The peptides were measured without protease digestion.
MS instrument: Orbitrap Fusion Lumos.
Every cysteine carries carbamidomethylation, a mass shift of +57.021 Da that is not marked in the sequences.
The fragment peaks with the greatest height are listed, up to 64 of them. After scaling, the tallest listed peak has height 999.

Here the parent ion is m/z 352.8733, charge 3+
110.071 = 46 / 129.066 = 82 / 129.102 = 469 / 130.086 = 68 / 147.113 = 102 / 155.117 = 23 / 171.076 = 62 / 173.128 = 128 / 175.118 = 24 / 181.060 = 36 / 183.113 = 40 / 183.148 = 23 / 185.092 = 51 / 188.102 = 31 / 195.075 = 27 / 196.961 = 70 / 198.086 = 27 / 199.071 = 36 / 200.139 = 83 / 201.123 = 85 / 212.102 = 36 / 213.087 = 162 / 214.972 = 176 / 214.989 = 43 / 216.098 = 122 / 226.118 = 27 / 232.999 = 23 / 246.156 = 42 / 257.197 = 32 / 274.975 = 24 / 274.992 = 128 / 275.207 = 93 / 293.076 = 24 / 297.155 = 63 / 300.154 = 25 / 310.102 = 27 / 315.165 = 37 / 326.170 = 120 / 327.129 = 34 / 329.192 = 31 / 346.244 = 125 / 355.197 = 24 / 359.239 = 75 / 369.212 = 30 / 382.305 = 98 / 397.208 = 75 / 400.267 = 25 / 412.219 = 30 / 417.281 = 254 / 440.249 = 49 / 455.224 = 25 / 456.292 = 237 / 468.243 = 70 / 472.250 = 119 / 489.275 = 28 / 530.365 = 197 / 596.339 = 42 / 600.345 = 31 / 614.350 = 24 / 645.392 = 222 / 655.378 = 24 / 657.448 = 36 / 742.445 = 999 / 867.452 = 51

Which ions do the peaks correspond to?
y1-H2O (129.102), y1-NH3 (130.086), y1 (147.113), a2 (173.128), b2-H2O (183.113), int. PD-CO (185.092), int. TN-CO (188.102), int. TN-H2O (198.086), int. AK (200.139), b2 (201.123), int. NP (212.102), int. PD (213.087), int. TN (216.098), y2-H2O (257.197), y2 (275.207), b3-H2O (297.155), int. DIA (300.154), b3 (315.165), int. PDI (326.170), int. NPD (327.129), y3 (346.244), int. PDIA (397.208), b4 (412.219), y4 (417.281), int. PDIAA (468.243), y5 (530.365), int. PDIAAK (596.339), y6 (645.392), y7 (742.445)

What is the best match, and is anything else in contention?
VTNPDIAAKK
ID confidence: 99%
Competing matches: none in contention

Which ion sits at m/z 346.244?
m/z 346.244 is identified as y3, representing the last 3 residues (AKK), charge 1+.